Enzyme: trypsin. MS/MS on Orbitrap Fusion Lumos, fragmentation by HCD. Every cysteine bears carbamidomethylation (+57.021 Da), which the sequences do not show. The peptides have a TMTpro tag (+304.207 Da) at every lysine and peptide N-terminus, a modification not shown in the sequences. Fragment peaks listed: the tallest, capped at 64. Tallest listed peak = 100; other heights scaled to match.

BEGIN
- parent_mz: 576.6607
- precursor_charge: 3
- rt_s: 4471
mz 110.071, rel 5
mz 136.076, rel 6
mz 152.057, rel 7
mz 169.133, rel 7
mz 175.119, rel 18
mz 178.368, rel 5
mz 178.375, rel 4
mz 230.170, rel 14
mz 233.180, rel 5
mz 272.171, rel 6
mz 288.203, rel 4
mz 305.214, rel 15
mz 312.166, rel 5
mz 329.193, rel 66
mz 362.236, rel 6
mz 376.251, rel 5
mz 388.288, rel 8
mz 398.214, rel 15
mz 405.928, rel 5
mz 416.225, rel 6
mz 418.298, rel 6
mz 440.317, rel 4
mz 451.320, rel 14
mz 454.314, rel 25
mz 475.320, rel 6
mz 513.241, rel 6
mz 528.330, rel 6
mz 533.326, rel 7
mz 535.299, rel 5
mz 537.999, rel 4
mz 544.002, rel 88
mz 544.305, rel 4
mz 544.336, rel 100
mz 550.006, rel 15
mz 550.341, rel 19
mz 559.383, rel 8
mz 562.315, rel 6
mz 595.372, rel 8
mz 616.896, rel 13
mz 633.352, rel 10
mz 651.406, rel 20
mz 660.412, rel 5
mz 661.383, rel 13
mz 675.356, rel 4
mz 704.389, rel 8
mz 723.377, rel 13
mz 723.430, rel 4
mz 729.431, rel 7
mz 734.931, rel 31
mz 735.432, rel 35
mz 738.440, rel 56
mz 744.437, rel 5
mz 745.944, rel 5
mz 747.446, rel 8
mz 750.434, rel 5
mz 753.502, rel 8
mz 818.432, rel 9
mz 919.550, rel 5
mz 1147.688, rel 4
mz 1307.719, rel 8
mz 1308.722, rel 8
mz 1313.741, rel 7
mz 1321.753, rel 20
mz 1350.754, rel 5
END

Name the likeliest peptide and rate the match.
GLKPLDS[Phospho]PGR
Certainty: 99%
Next best: n/a

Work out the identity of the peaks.
544.336  precursor-H3PO4+++ M+1
544.002  precursor-H3PO4+++
329.193  y_3
454.314  b_3++
651.406  b_7-H3PO4++
175.119  y_1
398.214  y_4-H3PO4
305.214  tag ion
616.896  b_6++
723.377  y_7-H3PO4
559.383  b_5++
362.236  b_1
475.320  b_2
513.241  y_5-H3PO4
312.166  y_3-NH3
675.356  y_9-NH3++

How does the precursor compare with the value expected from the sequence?
Compared with the calculated m/z (576.6615), the error amounts to -1.5 ppm.

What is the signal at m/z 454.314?
At m/z 454.314: b_3++, corresponding to the first 3 residues (GLK), charge 2+.

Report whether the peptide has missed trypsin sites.
Count: 0.